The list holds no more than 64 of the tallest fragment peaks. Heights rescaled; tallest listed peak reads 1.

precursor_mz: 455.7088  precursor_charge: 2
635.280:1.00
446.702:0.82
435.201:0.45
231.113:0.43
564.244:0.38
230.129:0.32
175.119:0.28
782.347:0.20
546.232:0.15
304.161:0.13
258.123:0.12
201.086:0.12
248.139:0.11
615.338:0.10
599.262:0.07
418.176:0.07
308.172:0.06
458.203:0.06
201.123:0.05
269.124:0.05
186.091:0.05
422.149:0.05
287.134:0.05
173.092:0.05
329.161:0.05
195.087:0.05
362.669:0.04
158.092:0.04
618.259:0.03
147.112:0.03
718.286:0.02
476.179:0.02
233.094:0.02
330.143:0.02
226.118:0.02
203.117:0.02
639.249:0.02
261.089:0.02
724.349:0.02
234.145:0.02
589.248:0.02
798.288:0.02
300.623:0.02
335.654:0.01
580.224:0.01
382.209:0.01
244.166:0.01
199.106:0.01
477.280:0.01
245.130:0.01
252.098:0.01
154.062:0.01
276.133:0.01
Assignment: QFAEMER
Posterior probability: 0.99
Also possible: -
Modified residues: none | Molecular formula: C38H59N11O13S | Calculated monoisotopic mass: 909.4015 Da | Error: +1.8 ppm | Explained intensity: 73% | Bond coverage: 6 of 6 | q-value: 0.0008 | Neutral mass: 909.403 Da
Explained peaks: 635.280: y5 | 446.702: precursor-H2O(2+) | 435.201: y3 | 564.244: y4 | 175.119: y1 | 782.347: y6 | 546.232: y4-H2O | 304.161: y2 | 258.123: b2-H2O | 201.086: int. AE | 248.139: a2 | 418.176: y3-NH3 | 458.203: b4-H2O | 287.134: y2-NH3 | 173.092: int. AE-CO | 329.161: b3-H2O | 158.092: y1-NH3 | 618.259: y5-NH3 | 718.286: b6-H2O | 233.094: int. EM-CO | 330.143: b3-NH3 | 261.089: int. EM | 589.248: b5-H2O | 276.133: b2

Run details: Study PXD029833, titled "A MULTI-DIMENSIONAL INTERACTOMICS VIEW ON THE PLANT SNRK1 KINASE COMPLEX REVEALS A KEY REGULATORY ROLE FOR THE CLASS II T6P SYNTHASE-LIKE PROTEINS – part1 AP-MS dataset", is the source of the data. Source organism: Arabidopsis thaliana. Cleavage enzyme: trypsin.